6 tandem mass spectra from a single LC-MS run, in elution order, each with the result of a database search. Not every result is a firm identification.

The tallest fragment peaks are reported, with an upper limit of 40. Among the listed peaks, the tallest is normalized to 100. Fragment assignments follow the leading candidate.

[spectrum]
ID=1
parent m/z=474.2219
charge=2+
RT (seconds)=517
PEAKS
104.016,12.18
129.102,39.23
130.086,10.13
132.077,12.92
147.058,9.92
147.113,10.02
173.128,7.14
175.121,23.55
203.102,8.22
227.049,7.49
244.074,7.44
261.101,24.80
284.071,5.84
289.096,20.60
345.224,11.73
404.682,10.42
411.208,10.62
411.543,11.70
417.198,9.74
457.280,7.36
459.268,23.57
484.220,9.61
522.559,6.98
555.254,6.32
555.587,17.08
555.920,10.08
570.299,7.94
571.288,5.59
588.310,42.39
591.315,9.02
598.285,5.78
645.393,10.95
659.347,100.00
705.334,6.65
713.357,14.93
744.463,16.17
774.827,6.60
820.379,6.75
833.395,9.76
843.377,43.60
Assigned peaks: 175.12: y1, 417.20: y8++, 705.33: y7, 833.40: y8
Best match: NQAAVECGR, probability 0.90
PTMs: none
Precursor mass error: +0.2 ppm
Residues the ladder does not order: A3-G8

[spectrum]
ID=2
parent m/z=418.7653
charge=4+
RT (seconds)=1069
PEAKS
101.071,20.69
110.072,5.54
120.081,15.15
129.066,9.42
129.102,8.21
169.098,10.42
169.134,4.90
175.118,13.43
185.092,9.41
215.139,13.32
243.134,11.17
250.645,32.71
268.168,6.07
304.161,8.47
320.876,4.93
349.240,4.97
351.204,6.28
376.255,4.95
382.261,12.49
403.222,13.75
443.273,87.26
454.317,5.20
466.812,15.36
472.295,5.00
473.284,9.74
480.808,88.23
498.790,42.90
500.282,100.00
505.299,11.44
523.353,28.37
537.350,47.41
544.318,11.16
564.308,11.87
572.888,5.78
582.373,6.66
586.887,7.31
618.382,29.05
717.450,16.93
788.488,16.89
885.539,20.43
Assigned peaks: 101.07: immonium Q, 110.07: immonium H, 120.08: b2-NH3++, 175.12: y1, 250.65: y4++, 304.16: y2, 320.88: b8+++, 454.32: b4, 472.30: b8-NH3++, 473.28: y8-NH3++, 480.81: b8++, 500.28: y4, 537.35: b9++, 582.37: b5, 586.89: b10++
Best match: VRVVQKLHLVPVER, probability 0.99
PTMs: none
Precursor mass error: +0.8 ppm
Residues the ladder does not order: V1-V4, K6-H8, P11-V12
Further peaks fit a co-eluting peptide: GAIEPAVLEKTK (3+), giving 129.07: b2, 376.26: y3, 505.30: y4, 618.38: y5, 717.45: y6, 788.49: y7, 885.54: y8

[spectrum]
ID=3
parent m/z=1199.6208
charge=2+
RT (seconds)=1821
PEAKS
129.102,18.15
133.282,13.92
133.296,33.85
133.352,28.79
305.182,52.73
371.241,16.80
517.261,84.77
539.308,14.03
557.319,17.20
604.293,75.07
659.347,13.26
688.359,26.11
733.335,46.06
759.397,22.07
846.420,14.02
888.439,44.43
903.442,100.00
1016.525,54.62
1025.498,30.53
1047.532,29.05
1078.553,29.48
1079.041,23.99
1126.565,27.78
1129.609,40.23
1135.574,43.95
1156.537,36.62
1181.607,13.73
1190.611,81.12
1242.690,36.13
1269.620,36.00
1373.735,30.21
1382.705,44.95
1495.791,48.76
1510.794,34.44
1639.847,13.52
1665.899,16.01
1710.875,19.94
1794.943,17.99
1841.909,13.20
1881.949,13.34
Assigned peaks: 129.10: y1-H2O, 305.18: y3, 371.24: b3, 517.26: y5, 539.31: b4-H2O, 557.32: b4, 604.29: y6, 688.36: b5, 733.34: y7, 759.40: b6, 846.42: y8, 888.44: b7, 903.44: y9, 1016.53: y10, 1025.50: b8, 1047.53: b18++, 1078.55: y19++, 1126.57: b20++, 1129.61: y11, 1135.57: y20++, 1156.54: b9, 1190.61: parent-H2O++, 1242.69: y12, 1269.62: b10, 1373.74: y13, 1382.71: b11, 1495.79: b12, 1510.79: y14, 1639.85: y15, 1665.90: b14, 1710.88: y16, 1794.94: b15, 1841.91: y17
Best match: KNKWMAEHMLLLGIESPDGTK, probability 0.99
PTMs: none
Precursor mass error: +3.6 ppm
Residues the ladder does not order: P17-D18, G19-T20

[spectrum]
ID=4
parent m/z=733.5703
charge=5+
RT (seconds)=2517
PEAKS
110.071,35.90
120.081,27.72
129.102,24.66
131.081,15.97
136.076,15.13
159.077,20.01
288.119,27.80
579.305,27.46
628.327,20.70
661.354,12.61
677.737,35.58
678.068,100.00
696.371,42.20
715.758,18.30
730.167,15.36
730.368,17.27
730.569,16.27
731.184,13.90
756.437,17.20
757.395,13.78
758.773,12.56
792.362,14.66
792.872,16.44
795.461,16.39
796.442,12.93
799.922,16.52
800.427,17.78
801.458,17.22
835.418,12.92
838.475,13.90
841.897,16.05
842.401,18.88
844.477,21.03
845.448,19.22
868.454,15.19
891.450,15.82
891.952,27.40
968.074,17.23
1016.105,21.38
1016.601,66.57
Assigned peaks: 110.07: immonium H, 120.08: immonium F, 129.10: y1-H2O, 579.31: b16+++, 628.33: b17+++, 661.35: b18+++, 696.37: y6, 730.17: parent-NH3^5, 730.37: parent-NH3^5 M+1, 730.57: parent-NH3^5 M+2, 756.44: b7, 792.36: y15++, 799.92: b15++, 800.43: b15++ M+1, 841.90: y16++, 842.40: y16++ M+1, 868.45: b16++
Best match: STVRSPKTEVIDGVEHFVVSCGITSDSHPFFTGK, probability 0.60

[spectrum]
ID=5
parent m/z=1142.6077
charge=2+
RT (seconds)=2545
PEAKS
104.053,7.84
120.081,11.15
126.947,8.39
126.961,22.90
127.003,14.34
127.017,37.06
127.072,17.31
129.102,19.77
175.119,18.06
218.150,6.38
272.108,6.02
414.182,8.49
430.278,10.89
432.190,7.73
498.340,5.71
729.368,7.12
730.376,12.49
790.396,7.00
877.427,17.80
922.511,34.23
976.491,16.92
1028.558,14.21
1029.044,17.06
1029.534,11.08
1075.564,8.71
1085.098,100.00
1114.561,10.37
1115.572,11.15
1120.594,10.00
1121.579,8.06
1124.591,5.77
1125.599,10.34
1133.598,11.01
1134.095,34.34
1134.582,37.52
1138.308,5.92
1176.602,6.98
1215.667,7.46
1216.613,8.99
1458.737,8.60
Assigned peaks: 104.05: immonium M, 175.12: y1, 430.28: y4, 922.51: y18++, 1028.56: y20++, 1085.10: y21++, 1133.60: parent-H2O++, 1134.10: parent-NH3++, 1215.67: y13
Best match: DIPDRMEIVGLAAGTSVEALAR, probability 0.90
PTMs: none
Precursor mass error: +5.1 ppm
Residues the ladder does not order: P3-D4, R5-V9, G10-E18, A19-A21

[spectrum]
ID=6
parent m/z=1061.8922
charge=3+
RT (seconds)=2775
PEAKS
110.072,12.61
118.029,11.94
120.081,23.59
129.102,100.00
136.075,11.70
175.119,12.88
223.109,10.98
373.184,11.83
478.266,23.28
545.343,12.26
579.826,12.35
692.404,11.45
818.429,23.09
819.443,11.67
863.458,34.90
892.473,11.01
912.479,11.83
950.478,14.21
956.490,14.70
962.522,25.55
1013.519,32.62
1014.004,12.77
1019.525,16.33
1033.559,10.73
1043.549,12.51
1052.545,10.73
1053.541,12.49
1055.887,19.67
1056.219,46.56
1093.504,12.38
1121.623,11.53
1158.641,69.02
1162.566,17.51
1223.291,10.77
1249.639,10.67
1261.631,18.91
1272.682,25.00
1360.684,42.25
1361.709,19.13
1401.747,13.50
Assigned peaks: 120.08: immonium F, 129.10: y1-H2O, 136.08: immonium Y, 373.18: internal ESR, 579.83: y11++, 818.43: b14++, 819.44: b7, 863.46: y8, 912.48: y16++, 950.48: b8, 956.49: b16++, 962.52: y9, 1013.52: b17++, 1053.54: b18-NH3++, 1055.89: parent-H2O+++, 1056.22: parent-NH3+++, 1158.64: y11, 1162.57: b10, 1261.63: b11, 1272.68: y12, 1360.68: b12, 1401.75: y13
Best match: SLDAYLRMPDVVKFFENPVVSSAVESRK, probability 0.90
PTMs: none
Precursor mass error: +3.6 ppm
Residues the ladder does not order: S1-R7, P9-D10, K13-F14, P18-V19, S21-K28

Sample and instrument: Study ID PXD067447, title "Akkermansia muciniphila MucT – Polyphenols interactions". Sample source (organism): Akkermansia muciniphila ATCC BAA-835. Experimental condition: strain: MucT (ATCC BAA-835); material: cells; medium: basal medium; treatment: vehicle control; time: 21 h. The sample was digested using trypsin. For these measurements the instrument was Orbitrap Exploris 480 and fragmentation was done by HCD.